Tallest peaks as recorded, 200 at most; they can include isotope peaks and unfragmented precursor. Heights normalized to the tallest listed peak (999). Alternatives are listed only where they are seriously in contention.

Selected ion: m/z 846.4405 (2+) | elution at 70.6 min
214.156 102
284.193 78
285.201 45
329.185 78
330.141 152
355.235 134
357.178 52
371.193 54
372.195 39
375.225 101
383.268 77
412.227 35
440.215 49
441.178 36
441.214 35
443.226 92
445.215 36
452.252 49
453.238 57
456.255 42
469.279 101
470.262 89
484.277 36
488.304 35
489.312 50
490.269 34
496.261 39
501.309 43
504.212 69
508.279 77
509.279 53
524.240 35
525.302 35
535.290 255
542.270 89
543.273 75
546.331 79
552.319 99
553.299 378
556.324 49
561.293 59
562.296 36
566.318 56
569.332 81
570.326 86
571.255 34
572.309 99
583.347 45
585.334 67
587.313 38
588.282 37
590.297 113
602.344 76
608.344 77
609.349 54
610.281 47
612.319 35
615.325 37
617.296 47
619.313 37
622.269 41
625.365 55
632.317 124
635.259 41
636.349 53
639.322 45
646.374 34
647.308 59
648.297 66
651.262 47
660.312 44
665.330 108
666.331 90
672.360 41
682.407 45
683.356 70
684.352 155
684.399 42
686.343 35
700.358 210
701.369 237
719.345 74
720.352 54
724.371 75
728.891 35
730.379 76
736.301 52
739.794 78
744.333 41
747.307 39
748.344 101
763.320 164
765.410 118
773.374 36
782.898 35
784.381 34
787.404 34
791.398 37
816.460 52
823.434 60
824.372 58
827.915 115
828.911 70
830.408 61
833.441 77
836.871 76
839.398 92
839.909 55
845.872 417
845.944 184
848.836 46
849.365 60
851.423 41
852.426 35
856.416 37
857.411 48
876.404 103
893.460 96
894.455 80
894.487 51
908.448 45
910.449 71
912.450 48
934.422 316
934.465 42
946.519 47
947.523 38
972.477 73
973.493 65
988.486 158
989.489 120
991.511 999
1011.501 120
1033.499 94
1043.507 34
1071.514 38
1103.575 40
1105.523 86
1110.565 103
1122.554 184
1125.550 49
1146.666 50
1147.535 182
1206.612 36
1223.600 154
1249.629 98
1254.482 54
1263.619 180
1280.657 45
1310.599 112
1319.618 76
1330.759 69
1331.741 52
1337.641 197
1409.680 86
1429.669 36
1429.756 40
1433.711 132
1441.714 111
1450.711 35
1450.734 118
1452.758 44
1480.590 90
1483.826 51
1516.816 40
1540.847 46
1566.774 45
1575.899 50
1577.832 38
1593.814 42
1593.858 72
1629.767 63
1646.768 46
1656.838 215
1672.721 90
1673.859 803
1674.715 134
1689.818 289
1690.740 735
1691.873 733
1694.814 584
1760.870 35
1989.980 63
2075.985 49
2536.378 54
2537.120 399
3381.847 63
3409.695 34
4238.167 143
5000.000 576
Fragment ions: y(3) 375.225, y(4) 488.304, y(6) 765.410, y(8) 991.511, y(8) 2+ 496.261, y(9) 1122.554, y(10) 1223.600, y(11) 1337.641, y(12) 1450.734, b(3) 355.235, b(4) 469.279, b(5) 570.326, b(6) 701.369, y(8)-H2O 973.493, y(9)-NH3 1105.523, y(12)-NH3 1433.711, b(4)-NH3 452.252, b(5)-H2O 552.319, b(5)-NH3 553.299, b(6)-H2O 683.356, a(2) 214.156, p 1691.873, internal-LNT 329.185, internal-PEYN 504.212, internal-PEYNI 617.296, internal-PEYNIL 730.379
Peptide matches:
  QLLNTMPEYNILDK - high
Modifications: none; Molecular formula: C75H122N18O24S; Matched intensity: 23%; Backbone bonds with an ion: 8 of 13
Probable second peptide in the scan: GLIVYNVWDTAGQEK [z=2] - b(4) 383.268, b(5) 546.331, y(9) 1033.499, y(10) 1147.535, y(11) 1310.599, y(12) 1409.680

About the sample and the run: Organism: Adineta vaga. Protease used: trypsin. Spectra from timsTOF Pro.